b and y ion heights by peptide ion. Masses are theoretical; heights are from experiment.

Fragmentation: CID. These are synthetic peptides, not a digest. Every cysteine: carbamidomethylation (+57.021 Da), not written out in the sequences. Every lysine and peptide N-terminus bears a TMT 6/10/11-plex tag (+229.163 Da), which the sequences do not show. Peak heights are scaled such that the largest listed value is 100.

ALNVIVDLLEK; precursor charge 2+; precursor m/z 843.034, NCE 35
301.207 | 15 b1 / 376.276 | 33 y1 / 414.291 | 19 b2
505.318 | 26 y2 / 528.334 | 52 b3 / 529.837 | 10 y7²⁺
618.402 | 23 y3 / 627.403 | 64 b4 / 731.486 | 100 y4
740.487 | 75 b5 / 846.513 | 6 y5 / 945.582 | 56 y6
954.582 | 96 b7 / 1058.666 | 68 y7 / 1067.666 | 28 b8
1157.734 | 20 y8 / 1180.750 | 20 b9 / 1271.777 | 29 y9
1309.793 | 24 b10 / 1384.861 | 20 y10

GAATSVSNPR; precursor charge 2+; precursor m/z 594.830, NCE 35
175.119 | 9 y1 / 272.172 | 20 y2 / 287.192 | 16 b1
330.177 | 17 y6²⁺ / 358.229 | 25 b2 / 380.701 | 2 y7²⁺
386.215 | 2 y3 / 416.220 | 9 y8²⁺ / 429.266 | 24 b3
451.738 | 4 y9²⁺ / 473.247 | 9 y4 / 530.314 | 26 b4
572.315 | 100 y5 / 617.346 | 24 b5 / 659.347 | 20 y6
716.414 | 38 b6 / 760.395 | 24 y7 / 803.446 | 37 b7
831.432 | 27 y8 / 902.469 | 14 y9 / 917.489 | 93 b8
1014.542 | 20 b9

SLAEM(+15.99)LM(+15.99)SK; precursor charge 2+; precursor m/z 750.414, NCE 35
317.202 | 25 b1 / 376.276 | 25 y1 / 430.286 | 50 b2
463.308 | 50 y2 / 501.323 | 50 b3 / 610.343 | 25 y3
630.366 | 100 b4 / 723.427 | 25 y4 / 870.463 | 25 y5
890.485 | 25 b6 / 1070.542 | 25 y7

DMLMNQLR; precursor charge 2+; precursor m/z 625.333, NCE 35
288.203 | 3 y2 / 331.176 | 1 y5²⁺ / 345.197 | 53 b1
387.718 | 2 y6²⁺ / 416.262 | 6 y3 / 476.238 | 31 b2
530.305 | 11 y4 / 589.322 | 100 b3 / 661.345 | 31 y5
720.362 | 60 b4 / 774.429 | 26 y6 / 834.405 | 31 b5
905.470 | 74 y7 / 962.464 | 49 b6 / 1075.548 | 33 b7